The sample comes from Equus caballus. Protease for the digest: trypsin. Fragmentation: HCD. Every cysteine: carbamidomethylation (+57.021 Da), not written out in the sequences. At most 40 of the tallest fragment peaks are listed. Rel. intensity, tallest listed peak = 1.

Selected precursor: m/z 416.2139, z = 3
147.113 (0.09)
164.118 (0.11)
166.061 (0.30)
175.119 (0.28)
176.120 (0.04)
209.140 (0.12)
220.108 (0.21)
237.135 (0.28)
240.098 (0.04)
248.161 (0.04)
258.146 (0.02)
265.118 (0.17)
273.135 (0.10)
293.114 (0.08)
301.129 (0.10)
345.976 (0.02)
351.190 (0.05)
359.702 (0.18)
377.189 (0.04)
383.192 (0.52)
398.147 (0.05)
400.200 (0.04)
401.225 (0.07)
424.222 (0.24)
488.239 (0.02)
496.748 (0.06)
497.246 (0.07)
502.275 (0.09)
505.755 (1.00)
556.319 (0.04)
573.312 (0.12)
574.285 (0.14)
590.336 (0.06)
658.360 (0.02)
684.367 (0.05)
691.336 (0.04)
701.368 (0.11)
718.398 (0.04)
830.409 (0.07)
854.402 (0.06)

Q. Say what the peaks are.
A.
m/z 175.119: y1 +R
m/z 590.336: y5
m/z 718.398: y6 +Q
m/z 359.702: y6++
m/z 424.222: y7++ +E
m/z 505.755: y8++ +Y
m/z 574.285: y9++ +H
m/z 383.192: y9+++
m/z 237.135: b2 +VH
m/z 400.200: b3 +Y
m/z 401.225: y3-NH3
m/z 502.275: y4-NH3
m/z 573.312: y5-NH3
m/z 701.368: y6-NH3
m/z 351.190: y6-NH3++
m/z 830.409: y7-NH3
m/z 496.748: y8-H2O++
m/z 497.246: y8-NH3++
m/z 209.140: a2
m/z 265.118: internal-YE-CO
m/z 273.135: internal-HY-CO
m/z 293.114: internal-YE
m/z 301.129: internal-HY

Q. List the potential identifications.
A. VHYEQATSRR, 0.99